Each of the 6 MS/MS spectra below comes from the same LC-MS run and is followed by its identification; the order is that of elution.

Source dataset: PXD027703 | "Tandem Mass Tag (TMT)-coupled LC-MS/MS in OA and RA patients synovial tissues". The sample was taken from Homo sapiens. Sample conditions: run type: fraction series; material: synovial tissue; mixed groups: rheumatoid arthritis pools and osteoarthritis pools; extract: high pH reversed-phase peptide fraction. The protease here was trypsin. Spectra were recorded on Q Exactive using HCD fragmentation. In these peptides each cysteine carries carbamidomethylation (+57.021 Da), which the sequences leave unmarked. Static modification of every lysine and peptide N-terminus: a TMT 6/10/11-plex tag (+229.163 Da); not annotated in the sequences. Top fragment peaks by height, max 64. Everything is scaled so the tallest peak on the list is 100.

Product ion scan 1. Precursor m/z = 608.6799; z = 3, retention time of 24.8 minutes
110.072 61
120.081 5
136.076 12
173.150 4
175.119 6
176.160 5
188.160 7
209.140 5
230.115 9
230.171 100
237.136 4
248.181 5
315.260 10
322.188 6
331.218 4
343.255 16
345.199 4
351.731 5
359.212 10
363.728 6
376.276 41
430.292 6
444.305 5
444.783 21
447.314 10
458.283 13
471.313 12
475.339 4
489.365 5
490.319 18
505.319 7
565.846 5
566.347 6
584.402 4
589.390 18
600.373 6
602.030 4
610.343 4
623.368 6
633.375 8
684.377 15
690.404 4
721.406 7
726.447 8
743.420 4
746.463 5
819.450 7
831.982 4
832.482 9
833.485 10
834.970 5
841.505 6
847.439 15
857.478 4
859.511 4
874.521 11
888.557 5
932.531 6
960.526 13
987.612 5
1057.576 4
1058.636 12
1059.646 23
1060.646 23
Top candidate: EVPEYLHHVNK at M+1
How sure: 99%
Labelled peaks:
y1 376.276
y2 490.319
y3 589.390
y4 726.447
y4++ 363.728
b1 359.212
b2 458.283
b4 684.377
b5 847.439
b6 960.526
a1 331.218
a2 430.292
a5 819.450
a6 932.531
imm. H 110.072
imm. Y 136.076
intact tag 230.171

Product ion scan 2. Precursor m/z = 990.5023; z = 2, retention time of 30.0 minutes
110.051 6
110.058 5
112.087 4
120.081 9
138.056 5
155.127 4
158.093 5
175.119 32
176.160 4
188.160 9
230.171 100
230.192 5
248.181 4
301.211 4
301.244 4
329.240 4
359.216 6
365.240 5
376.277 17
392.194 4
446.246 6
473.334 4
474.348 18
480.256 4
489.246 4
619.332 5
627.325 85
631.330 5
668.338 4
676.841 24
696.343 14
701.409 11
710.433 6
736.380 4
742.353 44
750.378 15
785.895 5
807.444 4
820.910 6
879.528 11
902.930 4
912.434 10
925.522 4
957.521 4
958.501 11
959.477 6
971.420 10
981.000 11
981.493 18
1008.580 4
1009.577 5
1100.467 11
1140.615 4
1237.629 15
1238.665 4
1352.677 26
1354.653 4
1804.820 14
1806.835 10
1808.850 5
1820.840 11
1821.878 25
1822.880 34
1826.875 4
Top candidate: YKEENDDFASFR at M+1
How sure: 99%
Labelled peaks:
y1 175.119
y4 480.256
y5 627.325
y6 742.353
y8 971.420
y9 1100.467
b3 879.528
b4 1008.580
b6++ 619.332
b7 1352.677
b7++ 676.841
b8++ 750.378
b9++ 785.895
y1-NH3 158.093
y3-NH3 392.194
a1 365.240
p-H2O++ 981.000
p-NH3++ 981.493
imm. R-NH3 112.087
imm. F 120.081
intact tag 230.171
b4 13C 1009.577

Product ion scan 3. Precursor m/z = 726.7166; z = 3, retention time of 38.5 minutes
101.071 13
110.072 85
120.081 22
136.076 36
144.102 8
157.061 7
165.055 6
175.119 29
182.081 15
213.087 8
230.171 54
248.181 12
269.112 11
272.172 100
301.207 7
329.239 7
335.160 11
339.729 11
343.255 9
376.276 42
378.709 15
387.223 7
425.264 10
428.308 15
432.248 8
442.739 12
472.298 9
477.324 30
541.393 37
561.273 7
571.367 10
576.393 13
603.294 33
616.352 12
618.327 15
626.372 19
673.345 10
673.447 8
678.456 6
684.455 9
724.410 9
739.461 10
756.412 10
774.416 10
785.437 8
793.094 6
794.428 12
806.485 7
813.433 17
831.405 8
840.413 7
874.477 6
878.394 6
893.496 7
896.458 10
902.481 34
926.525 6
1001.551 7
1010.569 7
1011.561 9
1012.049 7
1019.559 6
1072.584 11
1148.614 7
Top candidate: AMWPDGQQDITEVTK at M+1
How sure: 85%
Labelled peaks:
y1 376.276
y2 477.324
y3 576.393
y5 806.485
b1 301.207
b2 432.248
b3 618.327
imm. Q 101.071
intact tag 230.171

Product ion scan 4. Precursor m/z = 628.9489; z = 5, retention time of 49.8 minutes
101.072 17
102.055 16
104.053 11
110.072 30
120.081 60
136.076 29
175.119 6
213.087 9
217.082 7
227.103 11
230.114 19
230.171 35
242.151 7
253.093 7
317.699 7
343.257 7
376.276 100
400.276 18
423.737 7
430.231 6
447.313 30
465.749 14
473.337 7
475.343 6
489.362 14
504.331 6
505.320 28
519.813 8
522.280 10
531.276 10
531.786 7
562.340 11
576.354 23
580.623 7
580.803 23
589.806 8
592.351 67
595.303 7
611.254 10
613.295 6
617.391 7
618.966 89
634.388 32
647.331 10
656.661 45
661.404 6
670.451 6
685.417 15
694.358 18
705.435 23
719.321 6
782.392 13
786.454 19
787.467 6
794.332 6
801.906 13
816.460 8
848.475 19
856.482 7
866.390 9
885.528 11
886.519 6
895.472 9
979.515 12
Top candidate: AVPHPDSQPDTIDHDLLLLQLSEK at M+1
How sure: 99%
Labelled peaks:
y1 376.276
y2 505.320
y3 592.351
y4 705.435
b2 400.276
b4 634.388
b4++ 317.699
b6++ 423.737
b13++ 801.906
b14+++ 580.623
b15+++ 618.966
b16+++ 656.661
b17+++ 694.358
y5-NH3 816.460
b8-H2O++ 522.280
PD internal 213.087
DT internal 217.082
LQ internal 242.151
DH internal 253.093
imm. Q 101.072
imm. E 102.055
imm. H 110.072
intact tag 230.171

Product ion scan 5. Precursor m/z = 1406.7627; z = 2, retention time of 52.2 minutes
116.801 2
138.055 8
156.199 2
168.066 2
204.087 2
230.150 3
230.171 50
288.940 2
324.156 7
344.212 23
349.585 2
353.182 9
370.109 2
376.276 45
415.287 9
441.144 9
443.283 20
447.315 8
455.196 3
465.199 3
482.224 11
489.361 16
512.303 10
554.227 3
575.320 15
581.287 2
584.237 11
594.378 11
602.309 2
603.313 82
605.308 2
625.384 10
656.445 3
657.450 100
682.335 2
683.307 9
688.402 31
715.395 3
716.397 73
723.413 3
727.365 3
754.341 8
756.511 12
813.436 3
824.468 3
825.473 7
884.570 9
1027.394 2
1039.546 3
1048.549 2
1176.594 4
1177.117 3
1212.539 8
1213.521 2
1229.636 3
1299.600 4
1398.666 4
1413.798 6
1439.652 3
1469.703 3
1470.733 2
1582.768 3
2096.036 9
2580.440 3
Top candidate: NVCLPPEMEVALTEDQVPALK at M+1
How sure: 99%
Labelled peaks:
y1 376.276
y2 489.361
y4 657.450
y5 756.511
y6 884.570
y11 1413.798
y17++ 1048.549
b1 344.212
b2 443.283
b3 603.313
b4 716.397
b5 813.436
b7 1039.546
y19-NH3++ 1176.594
a2 415.287
a3 575.320
a4 688.402
PPE internal 324.156
PPEM internal 455.196
PPEME internal 584.237
PPEMEV internal 683.307
intact tag 230.171

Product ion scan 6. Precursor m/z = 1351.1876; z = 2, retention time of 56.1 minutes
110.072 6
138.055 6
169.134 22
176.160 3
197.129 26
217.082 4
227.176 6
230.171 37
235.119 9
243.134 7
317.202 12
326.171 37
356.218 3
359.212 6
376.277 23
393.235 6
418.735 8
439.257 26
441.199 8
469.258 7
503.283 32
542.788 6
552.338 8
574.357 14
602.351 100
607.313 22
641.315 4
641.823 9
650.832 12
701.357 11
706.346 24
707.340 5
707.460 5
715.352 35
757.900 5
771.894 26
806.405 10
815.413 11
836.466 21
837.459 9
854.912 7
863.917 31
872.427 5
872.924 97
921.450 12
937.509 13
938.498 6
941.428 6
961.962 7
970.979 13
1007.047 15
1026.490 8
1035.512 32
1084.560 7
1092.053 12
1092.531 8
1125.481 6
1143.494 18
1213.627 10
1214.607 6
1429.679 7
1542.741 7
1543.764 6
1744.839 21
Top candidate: SWVPHTFESELSDPVELLVAES at M+1
How sure: 99%
Labelled peaks:
b1 317.202
b2 503.283
b3 602.351
b5 836.466
b6 937.509
b7 1084.560
b8 1213.627
b10 1429.679
b11++ 771.894
b12++ 815.413
b13 1744.839
b13++ 872.924
b14++ 921.450
b15++ 970.979
b16++ 1035.512
b17++ 1092.053
y2-H2O 217.082
b12-H2O++ 806.405
b13-H2O++ 863.917
b15-H2O++ 961.962
b16-H2O++ 1026.490
a3 574.357
VP-CO internal 169.134
VP internal 197.129
LL internal 227.176
PH internal 235.119
EL internal 243.134
PVE internal 326.171
ELL internal 356.218
PVEL internal 439.257
DPVE internal 441.199
PVELL internal 552.338
imm. H 110.072
intact tag 230.171